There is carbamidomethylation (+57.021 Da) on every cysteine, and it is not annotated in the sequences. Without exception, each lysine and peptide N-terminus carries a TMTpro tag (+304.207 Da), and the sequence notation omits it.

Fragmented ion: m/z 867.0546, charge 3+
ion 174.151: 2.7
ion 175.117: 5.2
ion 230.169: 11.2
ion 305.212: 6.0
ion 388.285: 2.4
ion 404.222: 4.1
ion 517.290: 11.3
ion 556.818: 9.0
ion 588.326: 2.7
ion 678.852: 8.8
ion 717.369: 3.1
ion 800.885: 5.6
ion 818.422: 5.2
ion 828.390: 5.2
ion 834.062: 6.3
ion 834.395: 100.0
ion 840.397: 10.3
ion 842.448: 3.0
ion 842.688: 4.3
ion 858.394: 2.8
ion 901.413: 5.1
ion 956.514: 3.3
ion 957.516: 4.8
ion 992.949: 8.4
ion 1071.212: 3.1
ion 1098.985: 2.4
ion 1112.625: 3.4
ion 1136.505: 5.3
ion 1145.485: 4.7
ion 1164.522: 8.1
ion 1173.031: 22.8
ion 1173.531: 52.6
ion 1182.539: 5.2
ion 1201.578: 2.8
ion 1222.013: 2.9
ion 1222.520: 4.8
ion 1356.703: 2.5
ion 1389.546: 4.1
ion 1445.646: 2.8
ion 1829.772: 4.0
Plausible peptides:
1. PDAES[Phospho]DEDEDFKEQTR, probability 99%
Formula: C93[13C]14H166N23[15N]4O45P
Monoisotopic mass: 2598.1620 Da
Error: -7.7 ppm
Matched intensity: 52%
Bond coverage: 9 of 15
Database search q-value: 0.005
Observed mass: 2598.142 Da
Peptide ends: one end was not made by the enzyme
Order not shown by the fragments: P1-D2, E7-D8, E9-D10, F11-E13, Q14-T15
Peak identities: y1 = 175.117; intact tag = 305.212; y3 = 404.222; b2 = 517.290; y6 2+ = 556.818; b3 = 588.326; y8 2+ = 678.852; b4 = 717.369; y10 2+ = 800.885; precursor-H3PO4 3+ = 834.395; y11 2+ = 858.394; b6-H3PO4 = 901.413; y14-H3PO4 2+ = 992.949; y6 = 1112.625; b8-H3PO4 = 1145.485; y8 = 1356.703; b10-H3PO4 = 1389.546

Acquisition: The study's record names Homo sapiens and Bos taurus. Recorded for this sample: strain: Expi293; material: cell line tryptic peptides; treatment: pooled quench conditions; extract: phosphopeptide enriched (Zr IMAC); pooled channels: Tris, hydroxylamine, methylamine quench. Proteolysis was carried out with trypsin. Instrument: Orbitrap Ascend; fragmentation: HCD.